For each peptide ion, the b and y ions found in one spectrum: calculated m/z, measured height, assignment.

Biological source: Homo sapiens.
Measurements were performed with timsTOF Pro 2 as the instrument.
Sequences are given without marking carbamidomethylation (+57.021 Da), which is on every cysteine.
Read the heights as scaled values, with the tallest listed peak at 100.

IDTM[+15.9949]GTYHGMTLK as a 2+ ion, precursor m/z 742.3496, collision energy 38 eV
229.118	89	b_2
330.166	90	b_3
361.245	68	y_3
477.201	91	b_4
492.285	98	y_4
534.223	63	b_5
549.307	83	y_5
686.365	100	y_6
849.429	50	y_7
935.393	99	b_8
950.476	32	y_8
1007.498	78	y_9
1154.533	77	y_10
1255.581	54	y_11

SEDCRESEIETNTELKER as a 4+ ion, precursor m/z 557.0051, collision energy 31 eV
217.082	54	b_2
332.109	28	b_3
388.219	5	y_6++
432.257	41	y_3
495.764	26	y_8++
497.183	34	b_8++
545.341	100	y_4
560.286	62	y_9++
648.241	28	b_5
674.383	29	y_5
775.431	48	y_6
777.283	39	b_6
864.315	45	b_7
867.437	29	y_14++
889.474	43	y_7
990.521	41	y_8
993.358	35	b_8

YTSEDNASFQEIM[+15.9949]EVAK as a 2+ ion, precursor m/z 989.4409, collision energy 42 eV
481.193	45	b_4
593.296	53	y_5
596.220	89	b_5
706.380	99	y_6
710.263	70	b_6
835.423	45	y_7
868.332	55	b_8
963.482	84	y_8
1110.550	100	y_9
1197.582	36	y_10
1272.501	41	b_11
1382.662	91	y_12
1532.621	61	b_13